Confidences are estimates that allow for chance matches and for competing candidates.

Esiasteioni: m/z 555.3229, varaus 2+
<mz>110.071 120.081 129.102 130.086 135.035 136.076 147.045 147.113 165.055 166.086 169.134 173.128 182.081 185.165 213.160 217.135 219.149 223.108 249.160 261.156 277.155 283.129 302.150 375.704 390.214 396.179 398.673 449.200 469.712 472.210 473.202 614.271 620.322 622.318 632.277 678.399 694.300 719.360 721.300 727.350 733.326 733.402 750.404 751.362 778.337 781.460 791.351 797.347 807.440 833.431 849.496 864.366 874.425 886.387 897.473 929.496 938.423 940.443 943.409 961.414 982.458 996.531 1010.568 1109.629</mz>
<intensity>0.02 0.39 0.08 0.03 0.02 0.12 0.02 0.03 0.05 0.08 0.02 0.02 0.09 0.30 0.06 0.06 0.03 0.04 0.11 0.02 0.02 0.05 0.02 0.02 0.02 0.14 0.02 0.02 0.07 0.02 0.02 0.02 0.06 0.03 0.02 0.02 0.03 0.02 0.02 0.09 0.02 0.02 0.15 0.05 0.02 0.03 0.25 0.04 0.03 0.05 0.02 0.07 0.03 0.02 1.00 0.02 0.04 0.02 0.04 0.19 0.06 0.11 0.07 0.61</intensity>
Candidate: VIFKDFVNK
Certainty: secure, 99%
Other candidates: nothing close
Modifications: none
Chemical formula: C54H84N12O13
Monoisotopic mass: 1108.6281 Da
Mass error: +2.9 ppm
Cleavages seen: 6 of 8
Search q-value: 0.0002
Source protein: E3 ubiquitin-protein ligase RNF213 (RNF213, Q63HN8)
Location: 1305-1313
Organism: Homo sapiens
Neutral mass: 1108.631 Da
Residues the ladder does not order: D5-V7
Explained peaks:
- imm. F, 120.08
- y1-H2O, 129.10
- y1-NH3, 130.09
- y1, 147.11
- a2, 185.17
- b2, 213.16
- y2, 261.16
- y6 2+, 375.70
- y5, 622.32
- b6-NH3, 733.40
- b7, 849.50
- y7, 897.47
- y8, 1010.57
- parent, 1109.63

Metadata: Origin (species): Homo sapiens. Sample conditions: material: primary tumor tissue (colon); clinical group: colorectal adenocarcinoma; extract: HLA class I peptides (W6/32 immunoprecipitation). There was no protease digestion in this experiment. MS instrument: Orbitrap Ascend.